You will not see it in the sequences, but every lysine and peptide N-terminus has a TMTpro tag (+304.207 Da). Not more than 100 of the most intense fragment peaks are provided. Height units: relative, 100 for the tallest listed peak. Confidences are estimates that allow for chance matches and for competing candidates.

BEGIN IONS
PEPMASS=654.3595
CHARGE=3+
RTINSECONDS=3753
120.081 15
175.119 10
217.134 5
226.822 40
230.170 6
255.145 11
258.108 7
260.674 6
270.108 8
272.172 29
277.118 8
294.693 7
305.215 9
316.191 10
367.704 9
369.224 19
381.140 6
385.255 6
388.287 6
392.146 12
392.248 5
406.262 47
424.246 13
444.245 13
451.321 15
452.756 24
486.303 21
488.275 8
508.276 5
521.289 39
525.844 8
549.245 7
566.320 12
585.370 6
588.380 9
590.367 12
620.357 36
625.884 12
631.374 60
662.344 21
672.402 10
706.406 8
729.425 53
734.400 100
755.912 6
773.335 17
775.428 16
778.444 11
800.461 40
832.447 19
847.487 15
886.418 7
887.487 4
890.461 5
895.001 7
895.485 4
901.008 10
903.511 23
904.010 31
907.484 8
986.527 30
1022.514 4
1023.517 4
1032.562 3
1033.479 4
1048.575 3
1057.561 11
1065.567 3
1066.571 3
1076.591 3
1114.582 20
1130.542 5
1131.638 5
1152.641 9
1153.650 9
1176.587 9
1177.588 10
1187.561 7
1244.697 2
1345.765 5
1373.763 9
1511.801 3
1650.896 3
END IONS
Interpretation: SEVNLGAGEAGSVTIPR [very high]
PTMs: only the fixed ones
Formula: C77[13C]7H142N22[15N]2O29
Calculated mass: 1960.0550 Da
Precursor error: +0.8 ppm
Explained intensity: 41%
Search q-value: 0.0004
Matched peaks: y1 (175.119) | y2 (272.172) | y3 (385.255) | y4 (486.303) | y5 (585.370) | y6 (672.402) | y7 (729.425) | y8 (800.461) | y10 (986.527) | y11 (1057.561) | y12 (1114.582) | b1 (392.248) | b2 (521.289) | b3 (620.357) | b4 (734.400) | b5 (847.487) | b8 (1032.562) | y2-NH3 (255.145) | b6-NH3 (887.487) | a4 (706.406) | int(AGE) (258.108) | cleaved tag (305.215)
Probably co-isolated: NQDLGPFISHEMNR [z=3] - y4 (549.245) | b3 (662.344) | y6 (773.335) | b4 (775.428) | b5 (832.447) | y7 (886.418) | y9 (1130.542) | y10 (1187.561)

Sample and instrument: Protease used: trypsin. Instrument | Orbitrap Fusion Lumos.